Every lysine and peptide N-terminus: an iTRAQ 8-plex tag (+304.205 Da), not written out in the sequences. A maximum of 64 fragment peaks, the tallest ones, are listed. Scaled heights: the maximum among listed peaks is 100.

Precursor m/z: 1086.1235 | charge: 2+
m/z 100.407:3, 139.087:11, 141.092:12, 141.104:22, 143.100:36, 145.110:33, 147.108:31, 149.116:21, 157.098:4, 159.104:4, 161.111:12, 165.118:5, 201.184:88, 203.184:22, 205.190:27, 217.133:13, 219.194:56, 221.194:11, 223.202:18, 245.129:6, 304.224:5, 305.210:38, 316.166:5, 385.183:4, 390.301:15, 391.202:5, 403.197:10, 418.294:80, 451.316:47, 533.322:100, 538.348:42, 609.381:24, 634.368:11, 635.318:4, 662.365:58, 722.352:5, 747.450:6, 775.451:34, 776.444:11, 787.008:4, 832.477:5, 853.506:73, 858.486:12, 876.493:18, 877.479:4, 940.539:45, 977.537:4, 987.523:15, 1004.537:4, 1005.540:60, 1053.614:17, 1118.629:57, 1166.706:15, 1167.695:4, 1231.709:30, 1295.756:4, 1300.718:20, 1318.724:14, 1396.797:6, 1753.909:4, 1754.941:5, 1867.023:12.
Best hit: IDELTELLSPFASK
P(correct): 99%
Could also be: n/a
Mods: only the fixed ones | Theoretical neutral mass: 2170.2347 Da | Matched intensity: 65% | Bond coverage: 12 of 13 | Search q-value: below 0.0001 | Neutral mass: 2170.232 Da | Residues whose order the peaks leave open: P10-F11
Peaks accounted for:
- int. PF-CO, 217.133
- int. PF, 245.129
- intact tag, 305.210
- int. PFA, 316.166
- a1, 390.301
- int. SPFA, 403.197
- b1, 418.294
- y1, 451.316
- b2, 533.322
- y2, 538.348
- y3, 609.381
- a3, 634.368
- b3, 662.365
- a4, 747.450
- b4, 775.451
- y5, 853.506
- b5-H2O, 858.486
- b5, 876.493
- y13 2+, 877.479
- y6, 940.539
- a6, 977.537
- b6-H2O, 987.523
- b6, 1005.540
- y7, 1053.614
- b7, 1118.629
- y8, 1166.706
- b8, 1231.709
- y9, 1295.756
- b9-H2O, 1300.718
- b9, 1318.724
- y10, 1396.797

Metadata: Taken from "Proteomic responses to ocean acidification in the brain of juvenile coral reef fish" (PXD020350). The analysed material came from Acanthochromis polyacanthus. Experimental condition: material: whole brain; time: juvenile, 5 weeks old; extract: protein, tryptic peptides, SCX fractionated; mixed channels: control and elevated CO2 (short-term, long-term, inter-generational) for sensitive and tolerant parental phenotypes. Digestion: trypsin. Data acquired on Q Exactive HF.